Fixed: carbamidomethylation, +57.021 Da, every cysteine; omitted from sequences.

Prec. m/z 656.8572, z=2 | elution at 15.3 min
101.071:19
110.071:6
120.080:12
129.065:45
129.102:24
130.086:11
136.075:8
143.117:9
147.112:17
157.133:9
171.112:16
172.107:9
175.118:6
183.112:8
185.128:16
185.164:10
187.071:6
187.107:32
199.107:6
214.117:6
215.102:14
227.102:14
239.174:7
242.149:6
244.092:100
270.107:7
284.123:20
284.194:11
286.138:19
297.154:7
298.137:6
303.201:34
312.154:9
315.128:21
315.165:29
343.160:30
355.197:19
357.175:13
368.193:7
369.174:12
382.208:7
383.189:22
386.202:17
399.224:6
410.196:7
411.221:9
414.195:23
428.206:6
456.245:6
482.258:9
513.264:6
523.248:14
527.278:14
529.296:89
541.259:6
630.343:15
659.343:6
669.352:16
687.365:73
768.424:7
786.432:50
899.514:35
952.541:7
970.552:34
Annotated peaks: 147.112 = y1 | 303.201 = y3 | 529.296 = y5 | 630.343 = y6 | 687.365 = y7 | 786.432 = y8 | 899.514 = y9 | 970.552 = y10 | 129.065 = b2 | 244.092 = b3 | 343.160 = b4 | 414.195 = b5 | 527.278 = b6 | 129.102 = y1-18 | 130.086 = y1-17 | 669.352 = y7-18 | 768.424 = y8-18 | 952.541 = y10-18 | 101.071 = a2 | 315.165 = a4 | 386.202 = a5 | 143.117 = internal-VA-28 | 157.133 = internal-AL-28 | 171.112 = internal-VA | 185.128 = internal-AL | 187.071 = internal-AD | 187.107 = internal-DV-28 | 199.107 = internal-TP | 215.102 = internal-DV | 227.102 = internal-PE | 284.123 = internal-PEG | 284.194 = internal-VAL | 286.138 = internal-ADV | 355.197 = internal-VGTP | 357.175 = internal-ADVA | 383.189 = internal-PEGV | 399.224 = internal-DVAL
Interpretation: GADVALVGTPEGVK (0.99)
Monoisotopic mass: 1311.7034 Da; Precursor error: -2.7 ppm; Measured neutral mass: 1311.700 Da; Order not fixed by the main ion series: G1-A2, P10-E11, G12-V13

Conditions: Digestion was done with trypsin. Run on Q Exactive HF, fragmented with HCD.